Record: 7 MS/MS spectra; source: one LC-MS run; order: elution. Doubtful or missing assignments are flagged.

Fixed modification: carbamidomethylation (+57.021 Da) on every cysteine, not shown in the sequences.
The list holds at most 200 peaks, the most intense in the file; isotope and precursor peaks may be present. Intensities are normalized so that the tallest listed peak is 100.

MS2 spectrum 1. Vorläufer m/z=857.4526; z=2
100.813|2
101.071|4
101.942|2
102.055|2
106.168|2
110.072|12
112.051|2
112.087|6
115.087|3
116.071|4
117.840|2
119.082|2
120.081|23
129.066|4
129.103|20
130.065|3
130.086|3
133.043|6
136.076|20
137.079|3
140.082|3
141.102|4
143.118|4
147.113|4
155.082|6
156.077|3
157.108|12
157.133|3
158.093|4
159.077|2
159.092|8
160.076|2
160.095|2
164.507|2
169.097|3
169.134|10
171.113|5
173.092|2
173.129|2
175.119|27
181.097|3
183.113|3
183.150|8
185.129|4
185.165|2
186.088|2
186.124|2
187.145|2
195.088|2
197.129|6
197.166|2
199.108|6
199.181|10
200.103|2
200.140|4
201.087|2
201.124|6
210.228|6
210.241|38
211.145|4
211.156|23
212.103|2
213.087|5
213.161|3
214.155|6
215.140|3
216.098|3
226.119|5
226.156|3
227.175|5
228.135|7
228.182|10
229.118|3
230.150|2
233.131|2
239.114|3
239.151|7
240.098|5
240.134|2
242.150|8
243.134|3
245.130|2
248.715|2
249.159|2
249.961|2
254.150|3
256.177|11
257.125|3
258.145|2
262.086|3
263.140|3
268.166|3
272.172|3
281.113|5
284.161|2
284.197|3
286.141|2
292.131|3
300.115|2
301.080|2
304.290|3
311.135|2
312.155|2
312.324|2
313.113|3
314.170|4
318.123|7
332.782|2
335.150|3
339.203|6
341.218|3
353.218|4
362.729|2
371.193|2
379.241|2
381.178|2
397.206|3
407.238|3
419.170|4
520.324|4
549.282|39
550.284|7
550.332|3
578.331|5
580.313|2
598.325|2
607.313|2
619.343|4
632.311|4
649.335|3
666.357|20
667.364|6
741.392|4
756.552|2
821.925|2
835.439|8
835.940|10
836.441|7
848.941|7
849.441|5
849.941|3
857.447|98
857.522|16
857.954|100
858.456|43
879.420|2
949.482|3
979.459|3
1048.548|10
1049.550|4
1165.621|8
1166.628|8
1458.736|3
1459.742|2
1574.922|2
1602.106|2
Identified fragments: 857.954 = precursor++ 13C | 857.447 = precursor++ | 858.456 = precursor++ 13C2 | 549.282 = y4+ | 175.119 = y1+ | 666.357 = b6+ | 157.108 = y1-H2O+ | 256.177 = b2+ | 228.182 = a2+ | 1048.548 = y9+ | 1166.628 = b11+ 13C | 1165.621 = b11+ | 835.439 = b8-NH3+ | 239.151 = b2-NH3+ | 318.123 = y2-NH3+ | 848.941 = precursor-NH3++ | 836.441 = b8-NH3+ 13C | 550.284 = y4+ 13C | 133.043 = immonium C(cam) | 667.364 = b6+ 13C | 112.087 = immonium R-NH3 | 849.441 = precursor-NH3++ 13C | 158.093 = y1-NH3+ | 419.170 = y3-NH3+ | 314.170 = int VVD | 1049.550 = y9+ 13C | 849.941 = precursor-NH3++ 13C2 | 949.482 = y8+ | 649.335 = b6-NH3+ | 1458.736 = y13+ | 335.150 = y2+ | 1459.742 = y13+ 13C | 312.155 = int PDV
ID: RVPTPDVSVVDLTCR - high, 90%
Error: +1.6 ppm; Termini: one end was not made by the enzyme; Residues whose order the peaks leave open: R1-V2, P3-D6, S8-D11, L12-T13

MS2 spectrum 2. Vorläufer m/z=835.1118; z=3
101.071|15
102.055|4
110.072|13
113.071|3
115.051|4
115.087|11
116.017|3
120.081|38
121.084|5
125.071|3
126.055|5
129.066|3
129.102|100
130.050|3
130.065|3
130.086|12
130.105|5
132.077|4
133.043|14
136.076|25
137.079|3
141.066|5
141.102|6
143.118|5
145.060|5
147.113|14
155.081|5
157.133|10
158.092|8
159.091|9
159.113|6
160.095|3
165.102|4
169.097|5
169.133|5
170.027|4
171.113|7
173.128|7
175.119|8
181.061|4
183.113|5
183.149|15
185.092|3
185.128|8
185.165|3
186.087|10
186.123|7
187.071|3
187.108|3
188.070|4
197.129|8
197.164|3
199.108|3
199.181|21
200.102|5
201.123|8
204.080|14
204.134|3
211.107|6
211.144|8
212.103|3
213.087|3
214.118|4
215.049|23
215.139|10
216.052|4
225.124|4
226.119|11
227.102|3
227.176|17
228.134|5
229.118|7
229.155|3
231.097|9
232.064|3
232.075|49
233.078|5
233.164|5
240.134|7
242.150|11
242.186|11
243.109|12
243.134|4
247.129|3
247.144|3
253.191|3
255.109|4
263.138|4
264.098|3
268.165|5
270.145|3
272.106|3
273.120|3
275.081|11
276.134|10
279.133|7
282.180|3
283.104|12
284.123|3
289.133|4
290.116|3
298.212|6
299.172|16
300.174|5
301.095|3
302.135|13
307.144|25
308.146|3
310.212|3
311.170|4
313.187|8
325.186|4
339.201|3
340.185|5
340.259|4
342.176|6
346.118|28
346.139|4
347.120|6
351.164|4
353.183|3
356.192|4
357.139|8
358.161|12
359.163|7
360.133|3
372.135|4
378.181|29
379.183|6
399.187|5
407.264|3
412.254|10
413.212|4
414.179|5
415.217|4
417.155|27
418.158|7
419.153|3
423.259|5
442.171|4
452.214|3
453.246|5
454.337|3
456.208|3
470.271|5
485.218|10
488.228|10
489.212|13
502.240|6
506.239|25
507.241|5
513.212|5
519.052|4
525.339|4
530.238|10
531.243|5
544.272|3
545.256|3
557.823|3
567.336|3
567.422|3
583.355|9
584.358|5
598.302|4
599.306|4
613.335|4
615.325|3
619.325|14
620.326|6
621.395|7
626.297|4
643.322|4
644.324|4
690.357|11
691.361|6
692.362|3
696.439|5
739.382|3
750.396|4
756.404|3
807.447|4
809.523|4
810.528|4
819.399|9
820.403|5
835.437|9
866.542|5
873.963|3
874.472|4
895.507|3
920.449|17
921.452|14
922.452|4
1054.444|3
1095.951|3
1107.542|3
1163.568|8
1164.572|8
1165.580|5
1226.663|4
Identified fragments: 129.102 = y1-H2O+ | 232.075 = b2+ | 378.181 = y3+ | 346.118 = b3+ | 417.155 = b4+ | 506.239 = y4+ | 307.144 = y2+ | 920.449 = y8+ | 299.172 = int NAL | 101.071 = immonium Q | 619.325 = y5+ | 147.113 = y1+ | 921.452 = y8+ 13C | 133.043 = immonium C(cam) | 204.080 = a2+ | 489.212 = y4-NH3+ | 302.135 = int TEA | 130.086 = y1-NH3+ | 690.357 = y6+ | 530.238 = b5+ | 488.228 = y4-H2O+ | 412.254 = int NALL | 819.399 = y7+ | 313.187 = int AIQ | 1164.572 = y11+ 13C | 1163.568 = y11+ | 418.158 = b4+ 13C | 691.361 = y6+ 13C | 620.326 = y5+ 13C | 342.176 = int VNQ | 298.212 = int ALL | 379.183 = y3+ 13C | 502.240 = a5+ | 347.120 = b3+ 13C | 300.174 = int NAL 13C | 233.078 = b2+ 13C | 470.271 = int KVNQ | 1165.580 = y11+ 13C2 | 507.241 = y4+ 13C | 820.403 = y7+ 13C | 531.243 = b5+ 13C | 513.212 = b5-NH3+ | 922.452 = y8+ 13C2 | 626.297 = b6-NH3+ | 613.335 = b11++ | 102.055 = immonium E | 289.133 = y2-H2O+ | 415.217 = int TEAI | 643.322 = b6+ | 644.324 = b6+ 13C | 413.212 = int NQIG | 340.259 = int LLL | 356.192 = int NQI | 308.146 = y2+ 13C | 739.382 = b7-NH3+ | 284.123 = int TEA-H2O | 692.362 = y6+ 13C2 | 360.133 = int QAC | 454.337 = int LLKV | 756.404 = b7+ | 452.214 = y8-NH3++ | 615.325 = a6+ | 290.116 = y2-NH3+
ID: ACNALLLKVNQIGSVTEAIQACK picked at isotope +2 - high, 95%
Residues whose order the peaks leave open: A1-C2, K8-Q11, G13-V15

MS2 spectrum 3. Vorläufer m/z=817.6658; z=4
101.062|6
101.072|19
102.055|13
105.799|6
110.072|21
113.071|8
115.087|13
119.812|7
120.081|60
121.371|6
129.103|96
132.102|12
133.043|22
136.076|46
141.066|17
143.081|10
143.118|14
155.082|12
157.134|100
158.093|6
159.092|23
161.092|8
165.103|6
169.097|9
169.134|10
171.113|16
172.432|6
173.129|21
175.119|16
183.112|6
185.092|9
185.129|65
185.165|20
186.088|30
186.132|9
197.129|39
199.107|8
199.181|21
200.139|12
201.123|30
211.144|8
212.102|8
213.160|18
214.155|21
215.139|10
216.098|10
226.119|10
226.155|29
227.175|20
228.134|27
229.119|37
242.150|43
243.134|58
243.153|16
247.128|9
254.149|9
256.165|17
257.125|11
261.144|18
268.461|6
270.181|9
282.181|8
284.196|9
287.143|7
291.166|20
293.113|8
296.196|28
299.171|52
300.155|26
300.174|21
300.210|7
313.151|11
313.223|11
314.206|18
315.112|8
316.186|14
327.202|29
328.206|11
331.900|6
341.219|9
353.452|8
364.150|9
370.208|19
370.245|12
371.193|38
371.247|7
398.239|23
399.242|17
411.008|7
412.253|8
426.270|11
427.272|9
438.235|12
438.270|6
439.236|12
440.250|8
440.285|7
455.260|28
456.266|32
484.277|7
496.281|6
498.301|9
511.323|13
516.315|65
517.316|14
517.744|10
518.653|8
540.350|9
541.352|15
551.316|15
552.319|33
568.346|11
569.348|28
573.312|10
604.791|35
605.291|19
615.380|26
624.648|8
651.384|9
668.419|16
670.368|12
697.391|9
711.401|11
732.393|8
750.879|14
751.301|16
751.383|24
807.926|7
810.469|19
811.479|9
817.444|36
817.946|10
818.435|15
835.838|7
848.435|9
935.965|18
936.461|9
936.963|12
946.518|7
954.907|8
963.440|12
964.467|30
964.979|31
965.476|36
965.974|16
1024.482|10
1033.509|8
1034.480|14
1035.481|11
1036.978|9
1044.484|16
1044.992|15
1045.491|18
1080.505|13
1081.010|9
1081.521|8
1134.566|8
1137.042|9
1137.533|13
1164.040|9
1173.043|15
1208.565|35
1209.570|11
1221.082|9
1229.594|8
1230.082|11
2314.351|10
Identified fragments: 157.134 = a2+ | 129.103 = y1-H2O+ | 185.129 = b2+ | 516.315 = y5+ | 299.171 = int LAN | 371.193 = b4+ | 964.467 = y17++ | 327.202 = int GGIV | 228.134 = int IGG | 300.155 = int LAD | 615.380 = y6+ | 751.383 = y13++ 13C | 398.239 = int VLAN | 159.092 = immonium W | 133.043 = immonium C(cam) | 300.174 = int LAN 13C | 291.166 = y3+ | 101.072 = immonium Q | 370.208 = int LANA | 810.469 = b9+ | 935.965 = y16++ | 1045.491 = y18++ 13C2 | 256.165 = b3+ | 1044.484 = y18++ | 1044.992 = y18++ 13C | 517.316 = y5+ 13C | 750.879 = y13++ | 936.963 = y16++ 13C2 | 439.236 = y11+++ | 257.125 = int ANA | 711.401 = b8+ | 328.206 = int GGIV 13C | 1164.040 = y21-NH3++ | 341.219 = int IGGI | 811.479 = b9+ 13C | 284.196 = int VLA | 270.181 = int GIV | 936.461 = y16++ 13C | 498.301 = y5-H2O+ | 186.132 = b2+ 13C | 1137.042 = y20++ | 315.112 = int CGP | 440.250 = int DVPK | 484.277 = b5+
ID: ALADIGGIVLANACGPCIGQWDRQDVPKGSK picked at isotope +1 - low, 55%; or ALADIGGIVLAN(+0.98)ACGPCIGQWDRQDVPKGSK - very low, 35%

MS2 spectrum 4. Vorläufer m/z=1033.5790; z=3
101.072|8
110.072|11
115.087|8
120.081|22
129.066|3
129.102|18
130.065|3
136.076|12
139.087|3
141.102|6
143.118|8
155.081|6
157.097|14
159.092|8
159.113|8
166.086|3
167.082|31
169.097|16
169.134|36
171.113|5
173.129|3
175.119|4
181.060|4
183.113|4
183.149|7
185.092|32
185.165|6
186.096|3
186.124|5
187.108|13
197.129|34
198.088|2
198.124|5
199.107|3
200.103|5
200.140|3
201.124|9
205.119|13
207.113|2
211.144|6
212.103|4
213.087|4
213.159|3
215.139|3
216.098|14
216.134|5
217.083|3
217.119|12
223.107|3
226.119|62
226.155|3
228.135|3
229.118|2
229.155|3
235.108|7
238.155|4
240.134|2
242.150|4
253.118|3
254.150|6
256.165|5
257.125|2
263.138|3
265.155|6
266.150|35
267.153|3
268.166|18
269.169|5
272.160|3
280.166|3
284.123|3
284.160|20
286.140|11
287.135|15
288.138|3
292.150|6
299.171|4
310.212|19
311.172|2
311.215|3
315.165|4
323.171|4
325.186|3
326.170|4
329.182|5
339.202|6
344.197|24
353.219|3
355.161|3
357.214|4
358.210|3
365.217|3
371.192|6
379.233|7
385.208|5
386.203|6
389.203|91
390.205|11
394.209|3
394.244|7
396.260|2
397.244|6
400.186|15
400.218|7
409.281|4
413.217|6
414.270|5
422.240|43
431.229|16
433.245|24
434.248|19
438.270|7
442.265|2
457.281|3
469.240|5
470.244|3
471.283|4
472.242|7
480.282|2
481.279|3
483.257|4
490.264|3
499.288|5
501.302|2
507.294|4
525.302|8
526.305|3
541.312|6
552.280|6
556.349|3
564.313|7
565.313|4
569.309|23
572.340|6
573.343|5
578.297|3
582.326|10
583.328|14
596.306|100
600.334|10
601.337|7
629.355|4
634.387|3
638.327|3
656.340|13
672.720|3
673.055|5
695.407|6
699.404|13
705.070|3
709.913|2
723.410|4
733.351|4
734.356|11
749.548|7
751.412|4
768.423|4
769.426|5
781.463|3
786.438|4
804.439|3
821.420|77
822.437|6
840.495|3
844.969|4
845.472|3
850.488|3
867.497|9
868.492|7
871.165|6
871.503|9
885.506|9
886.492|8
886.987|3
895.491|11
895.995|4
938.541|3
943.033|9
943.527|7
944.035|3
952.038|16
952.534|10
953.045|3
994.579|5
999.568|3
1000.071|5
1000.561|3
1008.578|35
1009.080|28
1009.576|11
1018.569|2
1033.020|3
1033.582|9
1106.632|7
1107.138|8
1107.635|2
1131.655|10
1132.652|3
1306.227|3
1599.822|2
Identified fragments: 389.203 = y4+ | 266.150 = int SVP-H2O | 1008.578 = b21++ | 1009.080 = b21++ 13C | 284.160 = int SVP | 310.212 = int PVI | 268.166 = int AVP | 952.038 = b20++ | 287.135 = int SQA | 187.108 = y2-H2O+ | 699.404 = b7+ | 205.119 = y2+ | 110.072 = immonium H | 1009.576 = b21++ 13C2 | 895.491 = b19++ | 390.205 = y4+ 13C | 286.140 = b3+ | 952.534 = b20++ 13C | 582.326 = b6-H2O+ | 600.334 = b6+ | 885.506 = b9+ | 943.033 = b20-H2O++ | 867.497 = b9-H2O+ | 1033.582 = precursor+++ | 143.118 = a2+ | 1107.138 = b23++ 13C | 886.492 = b19-H2O++ | 101.072 = immonium Q | 525.302 = int PVISQ | 472.242 = b5+ | 1106.632 = b23++ | 943.527 = b20-H2O++ 13C | 400.218 = int ISQA | 601.337 = b6+ 13C | 371.192 = y4-H2O+ | 541.312 = b11++ | 572.340 = a6+ | 397.244 = int PVIS | 292.150 = y3+ | 386.203 = int SQAV | 385.208 = b4+ | 269.169 = int AVP 13C | 414.270 = int VSKV | 329.182 = int ISQ | 171.113 = b2+ | 573.343 = a6+ 13C | 1000.071 = b21-NH3++ | 895.995 = b19++ 13C | 768.423 = b8-H2O+ | 357.214 = a4+ | 409.281 = int VPVI | 299.171 = int QAV | 844.969 = b18++ | 786.438 = b8+ | 723.410 = b15++ | 999.568 = b21-H2O++ | 267.153 = int SVP-H2O 13C | 288.138 = int SQA 13C | 311.215 = int PVI 13C | 228.135 = int IGG | 526.305 = int PVISQ 13C | 886.987 = b19-H2O++ 13C | 938.541 = y29+++ | 944.035 = b20-H2O++ 13C2 | 845.472 = b18++ 13C | 1107.635 = b23++ 13C2 | 311.172 = int ISQ-H2O
ID: GLDVSKVSVPVIGGHSGVTIIPVISQAVPSVS - high, 90%
Error: -7.6 ppm; Termini: one end was not made by the enzyme; Residues whose order the peaks leave open: G1-L2, P10-V11, I12-H15, S16-V18, P22-V23, I24-V28, V31-S32

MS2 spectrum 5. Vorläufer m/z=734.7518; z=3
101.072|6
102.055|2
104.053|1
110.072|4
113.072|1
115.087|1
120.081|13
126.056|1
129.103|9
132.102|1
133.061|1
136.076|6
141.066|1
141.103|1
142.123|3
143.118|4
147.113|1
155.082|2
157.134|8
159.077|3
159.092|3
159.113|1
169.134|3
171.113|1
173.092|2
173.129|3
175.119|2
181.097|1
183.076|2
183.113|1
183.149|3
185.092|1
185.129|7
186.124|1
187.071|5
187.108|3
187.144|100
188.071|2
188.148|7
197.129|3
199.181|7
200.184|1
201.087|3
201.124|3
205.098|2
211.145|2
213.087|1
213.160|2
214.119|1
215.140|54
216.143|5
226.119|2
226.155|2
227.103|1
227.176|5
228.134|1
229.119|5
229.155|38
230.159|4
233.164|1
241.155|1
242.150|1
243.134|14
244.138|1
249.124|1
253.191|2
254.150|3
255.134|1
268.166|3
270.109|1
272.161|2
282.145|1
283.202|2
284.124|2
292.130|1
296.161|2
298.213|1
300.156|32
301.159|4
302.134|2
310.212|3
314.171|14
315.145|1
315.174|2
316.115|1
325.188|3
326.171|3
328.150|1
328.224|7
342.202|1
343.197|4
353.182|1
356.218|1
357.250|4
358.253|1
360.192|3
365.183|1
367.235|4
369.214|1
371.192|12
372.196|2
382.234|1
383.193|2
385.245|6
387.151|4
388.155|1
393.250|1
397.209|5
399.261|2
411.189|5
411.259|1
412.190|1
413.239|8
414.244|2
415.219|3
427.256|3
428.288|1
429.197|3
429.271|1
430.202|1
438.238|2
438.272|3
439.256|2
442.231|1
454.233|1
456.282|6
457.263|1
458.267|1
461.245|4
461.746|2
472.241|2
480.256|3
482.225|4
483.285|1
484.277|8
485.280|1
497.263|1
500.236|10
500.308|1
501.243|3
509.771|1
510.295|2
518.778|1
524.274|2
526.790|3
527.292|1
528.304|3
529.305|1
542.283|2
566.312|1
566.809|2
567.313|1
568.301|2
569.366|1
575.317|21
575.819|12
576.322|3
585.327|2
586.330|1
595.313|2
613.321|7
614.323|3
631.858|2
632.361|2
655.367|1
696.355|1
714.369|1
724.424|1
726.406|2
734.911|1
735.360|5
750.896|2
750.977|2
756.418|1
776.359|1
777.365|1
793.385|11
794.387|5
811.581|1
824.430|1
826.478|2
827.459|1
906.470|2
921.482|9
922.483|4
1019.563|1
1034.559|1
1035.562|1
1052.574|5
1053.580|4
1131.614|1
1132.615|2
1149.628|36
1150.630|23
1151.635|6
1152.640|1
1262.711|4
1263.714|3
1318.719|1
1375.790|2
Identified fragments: 187.144 = a2+ | 215.140 = b2+ | 229.155 = y2+ | 1149.628 = y10+ | 300.156 = int ALD | 1150.630 = y10+ 13C | 575.317 = y10++ | 314.171 = int IEA | 243.134 = int IE | 371.192 = int ALDA | 575.819 = y10++ 13C | 157.134 = int AL-CO | 413.239 = int LDAI | 328.224 = b3+ | 188.148 = a2+ 13C | 199.181 = int LI-CO | 185.129 = int AL | 1151.635 = y10+ 13C2 | 187.071 = int DA | 229.119 = int LD | 216.143 = b2+ 13C | 227.176 = int LI | 1052.574 = y9+ | 1262.711 = y11+ | 357.250 = y3+ | 301.159 = int ALD 13C | 230.159 = y2+ 13C | 1053.580 = y9+ 13C | 480.256 = int PPER | 429.197 = int EALD | 526.790 = y9++ | 576.322 = y10++ 13C2 | 201.087 = int EA | 427.256 = int LIEA | 201.124 = int LD-CO | 310.212 = b3-H2O+ | 159.077 = int DA-CO | 1263.714 = y11+ 13C | 528.304 = b5+ | 197.129 = b2-H2O+ | 632.361 = y11++ 13C | 631.858 = y11++ | 372.196 = int ALDA 13C | 315.174 = int IEA 13C | 439.256 = b4-H2O+ | 414.244 = int LDAI 13C | 296.161 = int IEA-H2O | 510.295 = b5-H2O+ | 173.092 = int EA-CO | 826.478 = y7+ | 566.809 = y10-NH3++ | 183.076 = int EA-H2O | 211.145 = y2-H2O+ | 226.155 = int KP | 102.055 = immonium E | 1375.790 = y12+ | 500.308 = a5+ | 457.263 = b4+ | 442.231 = int PTDK | 566.312 = y10-H2O++ | 756.418 = b7+ | 430.202 = int EALD 13C | 1131.614 = y10-H2O+ | 527.292 = y9++ 13C | 567.313 = y10-NH3++ 13C | 298.213 = int AII | 227.103 = int PE | 827.459 = b8+ | 1035.562 = y9-H2O+ 13C | 529.305 = b5+ 13C | 1034.559 = y9-H2O+ | 200.184 = int LI-CO 13C | 244.138 = int IE 13C | 356.218 = int LIE | 429.271 = a4+ | 1152.640 = y10+ 13C3 | 132.102 = y1+ | 358.253 = y3+ 13C
ID: TLIEALDAIIPPERPTDKPL - high, 90%
Error: +1.3 ppm; Termini: one end was not made by the enzyme; Residues whose order the peaks leave open: T1-L2, L6-D7, P12-E13, R14-D17

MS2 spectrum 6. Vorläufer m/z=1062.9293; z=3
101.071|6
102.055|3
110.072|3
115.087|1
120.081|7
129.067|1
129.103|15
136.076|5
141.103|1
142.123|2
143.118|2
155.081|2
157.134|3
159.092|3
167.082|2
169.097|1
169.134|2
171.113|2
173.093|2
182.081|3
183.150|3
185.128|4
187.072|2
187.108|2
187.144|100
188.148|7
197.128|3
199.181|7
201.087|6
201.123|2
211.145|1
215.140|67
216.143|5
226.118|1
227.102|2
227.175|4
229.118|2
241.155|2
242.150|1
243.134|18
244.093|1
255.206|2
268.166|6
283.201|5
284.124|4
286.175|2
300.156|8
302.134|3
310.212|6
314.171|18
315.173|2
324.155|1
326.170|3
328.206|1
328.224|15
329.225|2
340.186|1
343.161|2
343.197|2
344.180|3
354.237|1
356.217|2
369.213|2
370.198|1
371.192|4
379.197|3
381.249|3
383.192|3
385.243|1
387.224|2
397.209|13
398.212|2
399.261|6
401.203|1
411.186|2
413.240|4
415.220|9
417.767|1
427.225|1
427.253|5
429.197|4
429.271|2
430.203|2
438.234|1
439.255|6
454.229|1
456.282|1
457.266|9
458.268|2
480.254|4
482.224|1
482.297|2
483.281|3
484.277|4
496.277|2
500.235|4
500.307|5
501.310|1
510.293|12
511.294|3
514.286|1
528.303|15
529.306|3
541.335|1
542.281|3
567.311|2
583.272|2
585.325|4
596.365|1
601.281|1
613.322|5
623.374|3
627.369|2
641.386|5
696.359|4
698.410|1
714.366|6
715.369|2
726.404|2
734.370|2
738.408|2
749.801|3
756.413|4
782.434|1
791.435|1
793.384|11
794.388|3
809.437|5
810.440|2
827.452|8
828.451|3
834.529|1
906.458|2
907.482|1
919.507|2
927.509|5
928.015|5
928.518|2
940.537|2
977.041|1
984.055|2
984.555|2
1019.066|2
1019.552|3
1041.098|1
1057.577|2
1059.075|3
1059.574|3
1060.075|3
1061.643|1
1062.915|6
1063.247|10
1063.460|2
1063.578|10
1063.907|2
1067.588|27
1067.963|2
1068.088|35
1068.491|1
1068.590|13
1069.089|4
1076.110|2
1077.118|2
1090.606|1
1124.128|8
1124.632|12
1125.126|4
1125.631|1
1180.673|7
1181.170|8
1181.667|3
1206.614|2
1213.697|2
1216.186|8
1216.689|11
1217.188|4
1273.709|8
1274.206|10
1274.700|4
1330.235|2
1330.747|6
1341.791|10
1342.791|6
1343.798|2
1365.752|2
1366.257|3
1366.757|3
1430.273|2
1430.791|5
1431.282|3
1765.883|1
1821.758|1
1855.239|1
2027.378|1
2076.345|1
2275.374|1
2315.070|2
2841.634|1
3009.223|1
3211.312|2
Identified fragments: 187.144 = a2+ | 215.140 = b2+ | 1068.088 = y18++ 13C | 1067.588 = y18++ | 243.134 = int IE | 314.171 = int IEA | 328.224 = b3+ | 528.303 = b5+ | 1068.590 = y18++ 13C2 | 510.293 = b5-H2O+ | 1124.632 = y19++ 13C | 1216.689 = y21++ 13C | 1274.206 = y22++ 13C | 1341.791 = y11+ | 457.266 = b4+ | 827.452 = b8+ | 1124.128 = y19++ | 1216.186 = y21++ | 300.156 = int ALD | 1273.709 = y22++ | 1181.170 = y20++ 13C | 199.181 = int LI-CO | 1180.673 = y20++ | 188.148 = a2+ 13C | 1342.791 = y11+ 13C | 201.087 = int EA | 101.071 = immonium Q | 310.212 = b3-H2O+ | 439.255 = b4-H2O+ | 136.076 = immonium Y | 809.437 = b8-H2O+ | 427.253 = int LIEA | 216.143 = b2+ 13C | 641.386 = b6+ | 500.307 = a5+ | 1217.188 = y21++ 13C2 | 1069.089 = y18++ 13C3 | 756.413 = b7+ | 1125.126 = y19++ 13C2 | 1274.700 = y22++ 13C2 | 371.192 = int ALDA | 429.197 = int EALD | 185.128 = int AL | 227.175 = int LI | 413.240 = int LDAI | 480.254 = int PPER | 197.128 = b2-H2O+ | 157.134 = int AL-CO | 1366.757 = y24++ 13C2 | 1181.667 = y20++ 13C2 | 623.374 = b6-H2O+ | 511.294 = b5-H2O+ 13C | 1059.574 = y18-NH3++ 13C | 828.451 = b8+ 13C | 182.081 = y1+ | 529.306 = b5+ 13C | 1060.075 = y18-NH3++ 13C2 | 1366.257 = y24++ 13C | 1059.075 = y18-NH3++ | 183.150 = int IP-CO | 102.055 = immonium E | 329.225 = b3+ 13C | 187.072 = int DA | 1430.273 = y25++ | 458.268 = b4+ 13C | 356.217 = int LIE | 1365.752 = y24++ | 229.118 = int LD | 315.173 = int IEA 13C | 173.093 = int EA-CO | 429.271 = a4+ | 201.123 = int LD-CO | 810.440 = b8-H2O+ 13C | 1019.066 = y17++ | 1213.697 = y10+ | 1343.798 = y11+ 13C2 | 738.408 = b7-H2O+ | 1330.235 = y23++ | 343.161 = int QDV | 227.102 = int PE | 734.370 = y6+ | 430.203 = int EALD 13C | 940.537 = b9+ | 1125.631 = y19++ 13C3 | 242.150 = int LQ | 501.310 = a5+ 13C | 244.093 = int QD | 211.145 = int IP | 454.229 = int PLQD | 324.155 = int PPE
ID: TLIEALDAIIPPERPTDKPLRLPLQDVY - high, 90%
Error: -1.2 ppm; Termini: one end was not made by the enzyme; Residues whose order the peaks leave open: T1-L2, P12-D17, P19-L22, P23-V27

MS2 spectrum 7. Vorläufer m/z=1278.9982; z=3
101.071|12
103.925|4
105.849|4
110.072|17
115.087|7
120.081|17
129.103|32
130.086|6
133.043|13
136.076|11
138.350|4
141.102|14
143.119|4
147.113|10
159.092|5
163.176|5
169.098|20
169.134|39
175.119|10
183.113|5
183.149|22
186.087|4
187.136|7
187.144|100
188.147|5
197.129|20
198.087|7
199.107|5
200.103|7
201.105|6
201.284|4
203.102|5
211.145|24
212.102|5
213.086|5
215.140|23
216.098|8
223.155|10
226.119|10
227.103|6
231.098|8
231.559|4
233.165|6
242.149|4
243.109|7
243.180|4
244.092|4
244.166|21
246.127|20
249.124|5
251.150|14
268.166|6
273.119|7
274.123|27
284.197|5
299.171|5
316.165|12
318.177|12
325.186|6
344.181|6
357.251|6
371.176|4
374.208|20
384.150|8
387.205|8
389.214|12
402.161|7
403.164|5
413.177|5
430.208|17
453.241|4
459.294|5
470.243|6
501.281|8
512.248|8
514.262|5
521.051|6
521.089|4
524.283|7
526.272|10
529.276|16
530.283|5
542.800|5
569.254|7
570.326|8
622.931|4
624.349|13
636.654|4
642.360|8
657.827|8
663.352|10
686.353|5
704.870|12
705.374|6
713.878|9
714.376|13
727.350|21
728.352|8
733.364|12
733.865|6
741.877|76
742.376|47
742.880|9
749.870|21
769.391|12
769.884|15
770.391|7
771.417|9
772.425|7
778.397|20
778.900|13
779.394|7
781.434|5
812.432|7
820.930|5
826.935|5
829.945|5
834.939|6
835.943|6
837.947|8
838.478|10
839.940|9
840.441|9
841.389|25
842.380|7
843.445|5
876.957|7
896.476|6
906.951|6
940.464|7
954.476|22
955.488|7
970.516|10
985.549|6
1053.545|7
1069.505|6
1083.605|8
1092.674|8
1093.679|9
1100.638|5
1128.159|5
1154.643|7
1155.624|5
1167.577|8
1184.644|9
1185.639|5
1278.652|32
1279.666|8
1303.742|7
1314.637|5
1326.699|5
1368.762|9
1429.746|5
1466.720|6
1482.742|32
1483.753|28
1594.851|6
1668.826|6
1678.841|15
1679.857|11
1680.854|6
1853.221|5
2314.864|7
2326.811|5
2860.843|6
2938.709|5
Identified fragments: 187.144 = a2+ | 741.877 = y15++ | 742.376 = y15++ 13C | 1482.742 = y15+ | 129.103 = y1-H2O+ | 1483.753 = y15+ 13C | 274.123 = int IC | 841.389 = y9+ | 211.145 = int IP | 215.140 = b2+ | 183.149 = int IP-CO | 954.476 = y10+ | 727.350 = y8+ | 246.127 = int IC-CO | 374.208 = int PLY | 197.129 = b2-H2O+ | 169.098 = int PA | 110.072 = immonium H | 120.081 = immonium F | 430.208 = int PAFN | 529.276 = int PAFNV | 1678.841 = y17+ | 251.150 = int LH | 141.102 = int PA-CO | 624.349 = int PLYLH | 133.043 = immonium C(cam) | 318.177 = y3+ | 389.214 = y4+ | 101.071 = immonium Q | 316.165 = int PAF | 733.364 = y15-NH3++ | 1679.857 = y17+ 13C | 136.076 = immonium Y | 147.113 = y1+ | 223.155 = int LH-CO | 526.272 = y5+ | 838.478 = b7+ | 1184.644 = b10+ | 1368.762 = b12+ | 840.441 = y17++ 13C | 771.417 = int PLYLHF | 742.880 = y15++ 13C2 | 839.940 = y17++ | 642.360 = int PAFNVL | 387.205 = int ICL | 570.326 = b5-H2O+ | 1167.577 = y12+ | 216.098 = int NT | 728.352 = y8+ 13C | 657.827 = y13++ | 231.098 = int TE | 402.161 = int GNTE | 243.109 = int AGN | 812.432 = b15-NH3++ | 273.119 = int GNT | 876.957 = b16-NH3++ | 200.103 = int AQ | 198.087 = int NT-H2O | 772.425 = int PLYLHF 13C | 1053.545 = y11+ | 896.476 = y18++ | 268.166 = int VPA | 733.865 = y15-NH3++ 13C | 985.549 = b8+ | 470.243 = int CLPV | 1680.854 = y17+ 13C2 | 344.181 = int TEI | 130.086 = y1-NH3+ | 188.147 = a2+ 13C | 1185.639 = b10+ 13C | 284.197 = a3+ | 203.102 = int TE-CO | 820.930 = b15++ | 213.086 = int TE-H2O | 1314.637 = y13+ | 530.283 = int PAFNV 13C | 403.164 = int EIC | 371.176 = int CLP | 242.149 = int QL
ID: TIPLYLHFAQLAGNTEICLPVPAFNVLNGGSHAGNK picked at isotope +1 - very high, 98%
Residues whose order the peaks leave open: T1-I2, P3-H7, A9-Q10, L11-A12, G13-T15, E16-C18, P20-V21, P22-A23, G29-S31, G34-N35

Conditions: The specimen is from Macrostomum lignano. Sample conditions: strain: DV1. Digestion enzyme: trypsin. Acquisition details: instrument Q Exactive, fragmentation HCD.